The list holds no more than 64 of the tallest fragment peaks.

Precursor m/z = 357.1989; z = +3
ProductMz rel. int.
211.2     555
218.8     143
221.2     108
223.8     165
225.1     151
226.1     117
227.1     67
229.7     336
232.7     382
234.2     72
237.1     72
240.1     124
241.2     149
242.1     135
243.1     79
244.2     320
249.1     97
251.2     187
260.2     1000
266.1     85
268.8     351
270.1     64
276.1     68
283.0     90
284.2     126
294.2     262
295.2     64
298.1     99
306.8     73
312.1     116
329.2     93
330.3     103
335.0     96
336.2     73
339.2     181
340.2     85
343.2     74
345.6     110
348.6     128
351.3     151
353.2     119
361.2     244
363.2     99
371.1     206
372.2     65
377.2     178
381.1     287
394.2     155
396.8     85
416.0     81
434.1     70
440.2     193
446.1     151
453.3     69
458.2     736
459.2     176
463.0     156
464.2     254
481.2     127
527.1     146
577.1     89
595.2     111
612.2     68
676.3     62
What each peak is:
  229.7 y4^2
  240.1 b2-17
  241.2 b4^2
  260.2 y2
  306.8 b5^2
  343.2 y3-18
  351.3 prec-18^3
  361.2 y3
  377.2 b3-17
  394.2 b3
  458.2 y4
  459.2 y4 13C
  481.2 b4
  612.2 b5
  676.3 y6
Peptide call: KQHSMPTLK 0.98
Modified residues: none; Calculated monoisotopic mass: 1068.5750 Da; Mass error: -0.1 ppm; Explained intensity: 34%; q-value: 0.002; Protein match: Uncharacterized protein YtkA (ytkA, P40768); Location: 116-124; Taxon: Bacillus subtilis; Precursor neutral mass: 1068.575 Da

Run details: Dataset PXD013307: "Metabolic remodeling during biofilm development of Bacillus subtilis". Sample source (organism): Bacillus subtilis subsp. subtilis NCIB 3610 = ATCC 6051 = DSM 10. Sample details: strain: NCIB 3610; material: pellicle biofilm cells; time: 32 h. The digestion used trypsin. Fragmentation used: HCD. Fragment m/z values are accurate only to about 0.5.